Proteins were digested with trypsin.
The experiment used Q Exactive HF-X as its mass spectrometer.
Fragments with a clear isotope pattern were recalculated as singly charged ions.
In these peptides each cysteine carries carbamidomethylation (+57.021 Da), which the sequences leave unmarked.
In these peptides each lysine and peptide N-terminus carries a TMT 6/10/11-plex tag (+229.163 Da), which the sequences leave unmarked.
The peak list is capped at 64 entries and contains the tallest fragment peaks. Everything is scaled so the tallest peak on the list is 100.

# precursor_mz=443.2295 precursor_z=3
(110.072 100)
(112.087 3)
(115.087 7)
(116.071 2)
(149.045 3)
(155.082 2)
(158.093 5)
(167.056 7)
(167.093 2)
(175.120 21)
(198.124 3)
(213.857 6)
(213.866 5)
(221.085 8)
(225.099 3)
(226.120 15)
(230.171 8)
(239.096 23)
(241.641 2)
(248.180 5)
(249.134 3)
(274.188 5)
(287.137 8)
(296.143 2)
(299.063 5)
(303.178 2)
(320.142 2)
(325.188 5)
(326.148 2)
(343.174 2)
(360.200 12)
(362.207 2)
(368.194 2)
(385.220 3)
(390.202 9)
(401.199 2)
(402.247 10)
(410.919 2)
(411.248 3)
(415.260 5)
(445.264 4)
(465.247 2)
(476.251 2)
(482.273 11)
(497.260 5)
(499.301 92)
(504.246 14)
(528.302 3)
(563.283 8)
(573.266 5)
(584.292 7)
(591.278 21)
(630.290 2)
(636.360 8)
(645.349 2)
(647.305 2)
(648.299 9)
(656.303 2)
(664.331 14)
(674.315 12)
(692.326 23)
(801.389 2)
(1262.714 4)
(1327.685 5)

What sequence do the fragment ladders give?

Precursor: m/z 443.2295; charge: 3+; neutral mass: 1326.667 Da.

Beginning at water plus a proton (19.018), read the y ions from the C-terminus:
y1 175.120: +156.102 = R
y2 274.188: +99.068 = V
y3 402.247: +128.059 = Q
y4 499.301: +97.054 = P
y5 636.360: +137.059 = H
From the final y ion to the whole peptide (MH+): 691.31 = an open gap

b series from the N-terminal end, starting value H+ (1.007):
b1 390.202: +389.195 = C(+57.02) with the terminal +229.16
b2 504.246: +114.044 = N
b3 591.278: +87.032 = S
b4 692.326: +101.048 = T

CNSTHPQVR is the matched peptide, and its calculated mass is 1326.667 Da.

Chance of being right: 0.99
Labelled peaks: [(110.072, "immonium H"), (499.301, "y4"), (692.326, "b4"), (591.278, "b3"), (175.120, "y1"), (226.120, "int(PQ)"), (504.246, "b2"), (664.331, "a4"), (360.200, "y6-H2O²⁺"), (674.315, "b4-H2O"), (482.273, "y4-NH3"), (402.247, "y3"), (390.202, "b1"), (230.171, "whole tag"), (636.360, "y5"), (563.283, "a3"), (158.093, "y1-NH3"), (1327.685, "precursor"), (274.188, "y2"), (325.188, "int(PQV)"), (573.266, "b3-H2O"), (112.087, "immonium R-NH3"), (385.220, "y3-NH3"), (198.124, "int(PQ-CO)"), (476.251, "a2"), (362.207, "a1"), (241.641, "y4-NH3²⁺"), (326.148, "int(STH)")]